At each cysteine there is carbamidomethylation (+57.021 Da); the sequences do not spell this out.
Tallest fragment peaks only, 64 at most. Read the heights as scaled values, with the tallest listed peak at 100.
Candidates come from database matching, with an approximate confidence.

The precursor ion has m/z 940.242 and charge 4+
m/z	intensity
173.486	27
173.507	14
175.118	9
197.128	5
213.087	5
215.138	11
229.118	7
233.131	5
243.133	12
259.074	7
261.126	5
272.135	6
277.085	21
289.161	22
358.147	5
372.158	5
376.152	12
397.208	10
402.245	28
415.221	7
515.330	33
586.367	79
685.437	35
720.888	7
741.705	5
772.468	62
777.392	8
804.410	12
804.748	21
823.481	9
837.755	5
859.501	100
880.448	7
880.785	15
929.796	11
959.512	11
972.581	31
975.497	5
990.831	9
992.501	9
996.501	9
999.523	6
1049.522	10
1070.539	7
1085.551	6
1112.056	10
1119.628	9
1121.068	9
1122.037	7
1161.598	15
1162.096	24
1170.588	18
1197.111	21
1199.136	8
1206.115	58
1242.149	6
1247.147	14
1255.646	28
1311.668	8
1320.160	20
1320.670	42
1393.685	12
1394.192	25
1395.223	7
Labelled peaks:
m/z 175.118: y1+
m/z 289.161: y2+
m/z 402.245: y3+
m/z 515.330: y4+
m/z 586.367: y5+
m/z 685.437: y6+
m/z 772.468: y7+
m/z 859.501: y8+
m/z 972.581: y9+
m/z 1119.628: y10+
m/z 243.133: b2+
m/z 415.221: b4+
m/z 999.523: b9+
m/z 1070.539: b19++
m/z 1121.068: b20++
m/z 1170.588: b21++
m/z 1206.115: b22++
m/z 804.410: b22+++
m/z 1255.646: b23++
m/z 1320.160: b24++
m/z 880.448: b24+++
m/z 1393.685: b25++
m/z 272.135: y2-NH3+
m/z 397.208: b4-H2O+
m/z 1112.056: b20-H2O++
m/z 1161.598: b21-H2O++
m/z 1162.096: b21-NH3++
m/z 1197.111: b22-H2O++
m/z 1247.147: b23-NH3++
m/z 1311.668: b24-NH3++
m/z 215.138: a2+
m/z 229.118: int(VE)
m/z 233.131: int(M[Oxidation]L-CO)
m/z 259.074: int(EM[Oxidation]-H2O)
m/z 261.126: int(M[Oxidation]L)
m/z 277.085: int(EM[Oxidation])
m/z 376.152: int(VEM[Oxidation])
m/z 804.748: b22+++ 13C
m/z 880.785: b24+++ 13C
m/z 1320.670: b24++ 13C
m/z 1394.192: b25++ 13C
What it could be:
1) ELATLQQQSPEHSLTHPELTVAVEM[Oxidation]LSSVALINR: 99%
Mods: oxidation on M25 | Molecular formula: C162H269N45O55S | Theoretical neutral mass: 3756.9356 Da | Explained intensity: 82% | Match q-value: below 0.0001 | Protein match: Ras GTPase-activating-like protein IQGAP1 (Iqgap1, Q9JKF1) | Order not fixed by the main ion series: E1-L2, A3-T4, L5-S9, P10-L19

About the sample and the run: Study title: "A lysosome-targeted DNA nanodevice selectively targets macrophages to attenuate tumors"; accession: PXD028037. Sample origin: Mus musculus. The study asks why tumor-associated macrophages cross-present antigens poorly, linking this to hyperactive lysosomal cysteine protease activity, and tests a lysosome-targeted DNA nanodevice (E64-DNA) that inhibits these proteases in mouse tumor models. Proteomics compared whole-cell lysates of M1 and M2 bone marrow-derived macrophages and sorted M1-like and M2-like tumor-associated macrophages. Protease used: trypsin. Fragmentation: HCD; instrument: Orbitrap Fusion Lumos.